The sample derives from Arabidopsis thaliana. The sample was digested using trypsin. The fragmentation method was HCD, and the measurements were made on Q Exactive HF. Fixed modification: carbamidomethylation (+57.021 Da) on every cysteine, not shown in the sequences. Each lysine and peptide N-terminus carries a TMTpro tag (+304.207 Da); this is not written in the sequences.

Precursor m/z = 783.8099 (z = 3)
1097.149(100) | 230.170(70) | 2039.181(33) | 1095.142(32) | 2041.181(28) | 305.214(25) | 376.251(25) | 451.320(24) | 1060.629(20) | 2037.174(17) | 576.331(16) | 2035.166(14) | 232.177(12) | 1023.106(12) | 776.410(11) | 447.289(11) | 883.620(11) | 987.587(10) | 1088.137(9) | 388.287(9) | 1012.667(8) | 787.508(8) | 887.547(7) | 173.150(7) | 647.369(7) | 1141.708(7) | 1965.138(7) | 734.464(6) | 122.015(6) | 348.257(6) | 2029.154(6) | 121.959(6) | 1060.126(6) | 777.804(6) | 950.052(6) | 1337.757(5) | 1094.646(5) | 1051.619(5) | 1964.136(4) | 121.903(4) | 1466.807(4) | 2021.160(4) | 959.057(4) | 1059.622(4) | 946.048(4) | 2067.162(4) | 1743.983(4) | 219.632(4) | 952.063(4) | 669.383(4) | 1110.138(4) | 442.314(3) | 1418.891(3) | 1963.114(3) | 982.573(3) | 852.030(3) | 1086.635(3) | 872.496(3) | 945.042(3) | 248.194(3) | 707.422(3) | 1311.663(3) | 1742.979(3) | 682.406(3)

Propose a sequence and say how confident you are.
AAEAEKEEKK
Certainty: 0.99
Other contenders: none found

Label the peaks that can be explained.
305.214 -> tag ion; 348.257 -> a1; 376.251 -> b1; 442.314 -> y2^2; 447.289 -> b2; 451.320 -> y1; 576.331 -> b3; 647.369 -> b4; 669.383 -> b7^2; 776.410 -> b5; 777.804 -> precursor-18^3; 787.508 -> y5^2; 852.030 -> y6^2; 883.620 -> y2; 887.547 -> y7^2; 950.052 -> b9^2; 952.063 -> y8^2; 987.587 -> y9^2; 1012.667 -> y3; 1141.708 -> y4; 1337.757 -> b7; 1466.807 -> b8